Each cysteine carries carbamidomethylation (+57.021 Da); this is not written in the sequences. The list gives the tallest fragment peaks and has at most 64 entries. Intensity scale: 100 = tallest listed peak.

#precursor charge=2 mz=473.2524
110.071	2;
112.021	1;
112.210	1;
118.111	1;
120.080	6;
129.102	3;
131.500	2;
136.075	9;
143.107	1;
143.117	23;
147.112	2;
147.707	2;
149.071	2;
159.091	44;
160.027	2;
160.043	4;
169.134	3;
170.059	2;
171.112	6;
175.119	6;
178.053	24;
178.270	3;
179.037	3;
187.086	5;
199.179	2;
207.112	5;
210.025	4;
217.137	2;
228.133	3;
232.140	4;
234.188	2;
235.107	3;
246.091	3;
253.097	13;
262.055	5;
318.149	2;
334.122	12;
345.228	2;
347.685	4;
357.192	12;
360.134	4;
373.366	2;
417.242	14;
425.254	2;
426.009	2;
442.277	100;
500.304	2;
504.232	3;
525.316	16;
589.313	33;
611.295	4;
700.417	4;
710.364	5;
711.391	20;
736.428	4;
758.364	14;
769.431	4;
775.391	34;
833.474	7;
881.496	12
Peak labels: y1 +R 175.119; y2 +G 232.140; y3 +L 345.228; y4 +P 442.277; y5 +M(ox) 589.313; y6 +W 775.391; b2 +GL 171.112; b3 +W 357.192; b4 +M(ox) 504.232; y4-NH3 425.254; y5-CH4SO 525.316; y6-CH4SO 711.391; y6-NH3 758.364; a2 143.117; int WM(ox) 334.122; immonium W 159.091
Possible identities:
  GLWM(ox)PLGR, probability 99%
Modified residues: oxidation on M4
Elemental formula: C43H68N12O10S
Share of listed intensity explained: 64%
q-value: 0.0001
Observed mass: 944.490 Da

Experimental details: The sample material stems from Mus musculus. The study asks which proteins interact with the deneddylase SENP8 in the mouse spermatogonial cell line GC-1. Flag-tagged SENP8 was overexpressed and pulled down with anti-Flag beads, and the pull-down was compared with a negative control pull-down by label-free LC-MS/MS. Sample details: strain: GC-1 spermatogonial cell line; material: cell lysate; genotype: Flag-SENP8 overexpression; extract: anti-Flag immunoprecipitation, in-gel digest. Proteolytic enzyme: trypsin. The mass spectrometer was Orbitrap Fusion Lumos. Multiply charged fragments may be listed at their singly charged m/z, since the data were charge-deconvoluted.